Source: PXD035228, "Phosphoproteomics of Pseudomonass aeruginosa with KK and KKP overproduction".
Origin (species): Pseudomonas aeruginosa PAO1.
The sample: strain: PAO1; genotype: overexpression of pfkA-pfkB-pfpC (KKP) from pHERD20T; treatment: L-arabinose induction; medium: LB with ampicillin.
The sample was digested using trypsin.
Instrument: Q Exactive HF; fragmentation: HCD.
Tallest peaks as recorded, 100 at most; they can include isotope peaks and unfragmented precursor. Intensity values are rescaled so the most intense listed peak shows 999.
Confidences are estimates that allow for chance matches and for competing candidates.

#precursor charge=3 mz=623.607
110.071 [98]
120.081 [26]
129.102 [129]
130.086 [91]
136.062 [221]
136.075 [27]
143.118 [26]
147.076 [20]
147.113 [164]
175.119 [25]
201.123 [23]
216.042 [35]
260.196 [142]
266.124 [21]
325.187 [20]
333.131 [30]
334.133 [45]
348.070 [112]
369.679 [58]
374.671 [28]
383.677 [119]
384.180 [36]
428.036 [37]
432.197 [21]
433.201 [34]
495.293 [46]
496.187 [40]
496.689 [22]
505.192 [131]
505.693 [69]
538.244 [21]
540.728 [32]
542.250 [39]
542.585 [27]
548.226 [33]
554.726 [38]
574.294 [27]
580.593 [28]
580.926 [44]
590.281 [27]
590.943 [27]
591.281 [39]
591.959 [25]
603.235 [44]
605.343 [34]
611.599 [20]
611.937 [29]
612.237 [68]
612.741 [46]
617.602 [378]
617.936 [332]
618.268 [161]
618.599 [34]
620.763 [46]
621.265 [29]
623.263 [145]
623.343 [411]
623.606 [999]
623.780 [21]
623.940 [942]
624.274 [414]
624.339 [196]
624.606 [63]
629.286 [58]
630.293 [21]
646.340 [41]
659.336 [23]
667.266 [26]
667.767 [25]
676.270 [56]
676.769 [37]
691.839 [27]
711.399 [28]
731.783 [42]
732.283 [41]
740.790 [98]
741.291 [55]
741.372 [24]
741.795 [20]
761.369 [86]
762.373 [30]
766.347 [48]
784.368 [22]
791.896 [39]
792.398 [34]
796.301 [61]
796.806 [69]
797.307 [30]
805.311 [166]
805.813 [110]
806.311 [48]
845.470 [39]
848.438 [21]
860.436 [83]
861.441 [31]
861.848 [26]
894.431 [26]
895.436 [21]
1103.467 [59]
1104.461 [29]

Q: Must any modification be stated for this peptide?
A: Yes. On the peptide: phosphorylation on Y7.

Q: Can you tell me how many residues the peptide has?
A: The peptide has 14 residues.

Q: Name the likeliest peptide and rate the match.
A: {"EDRVEHY(ph)VDQEELK": "high"}

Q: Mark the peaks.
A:
mz,ion
110.07,Imm-H
129.10,y1-H2O
130.09,y1-NH3
136.08,Imm-Y
147.11,y1
216.04,Imm-Y(ph)
260.20,y2
374.67,b6-H2O^2
383.68,b6^2
384.18,b6^2+i
496.19,b7-H2O^2
496.69,b7-H2O^2+i
505.19,b7^2
505.69,b7^2+i
542.25,y12^3
542.59,y12^3+i
554.73,b8^2
580.59,y13^3
580.93,y13^3+i
590.94,prec-H3PO4^3
591.28,prec-H3PO4^3+i
603.24,b9-H2O^2
612.24,b9^2
612.74,b9^2+i
617.60,prec-H2O^3
617.94,prec-H2O^3+i
618.27,prec-H2O^3+2i
618.60,prec-H2O^3+3i
620.76,y9^2
621.27,y9^2+i
623.61,prec^3
623.94,prec^3+i
624.27,prec^3+2i
624.61,prec^3+3i
629.29,b5
630.29,b5+i
646.34,y5
667.27,b10-H2O^2
667.77,b10-H2O^2+i
676.27,b10^2
676.77,b10^2+i
731.78,b11-H2O^2
732.28,b11-H2O^2+i
740.79,b11^2
741.29,b11^2+i
741.80,b11^2+2i
761.37,y6
762.37,y6+i
766.35,b6
796.30,b12-H2O^2
796.81,b12-NH3^2
797.31,b12-NH3^2+i
805.31,b12^2
805.81,b12^2+i
806.31,b12^2+2i
860.44,y7
861.44,y7+i
861.85,b13^2
1103.47,y8
1104.46,y8+i